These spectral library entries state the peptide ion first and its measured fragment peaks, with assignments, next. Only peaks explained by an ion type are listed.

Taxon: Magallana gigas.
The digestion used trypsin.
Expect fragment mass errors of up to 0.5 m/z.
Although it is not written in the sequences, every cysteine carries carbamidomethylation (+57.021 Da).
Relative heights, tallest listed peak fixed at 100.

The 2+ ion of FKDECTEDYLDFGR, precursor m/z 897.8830
1520.61; 51 "y12 13C" | 1519.71; 68 "y12" | 1417.54; 64 "b11 13C" | 1416.55; 58 "b11" | 1404.54; 25 "y11" | 1276.54; 27 "y10 13C" | 1275.50; 38 "y10" | 1188.41; 24 "b9" | 1116.58; 31 "y9 13C" | 1115.55; 66 "y9" |
1026.40; 35 "b8 13C" | 1025.33; 90 "b8" | 1015.51; 24 "y8 13C" | 1014.41; 37 "y8" | 885.46; 48 "y7" | 824.68; 55 "y13^2+" | 781.39; 27 "b6" | 771.40; 44 "y6 13C" | 770.42; 100 "y6" | 607.38; 26 "y5" |
379.34; 92 "y3"
How sure: almost certain

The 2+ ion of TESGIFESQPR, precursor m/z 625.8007
1021.45; 15 "y9 13C" | 1020.45; 41 "y9" | 979.41; 20 "b9" | 961.40; 10 "b9-18" | 933.47; 8 "y8" | 876.46; 6 "y7" | 764.39; 38 "b7" | 763.39; 100 "y6" | 510.83; 22 "y9^2+" | 488.23; 28 "b5" |
487.28; 23 "y4" | 470.28; 20 "b5-18 or y4-17" | 460.31; 9 "a5" | 400.34; 11 "y3" | 357.16; 7 "b4-18" | 272.26; 25 "y2" | 231.14; 11 "b2"
How sure: highly likely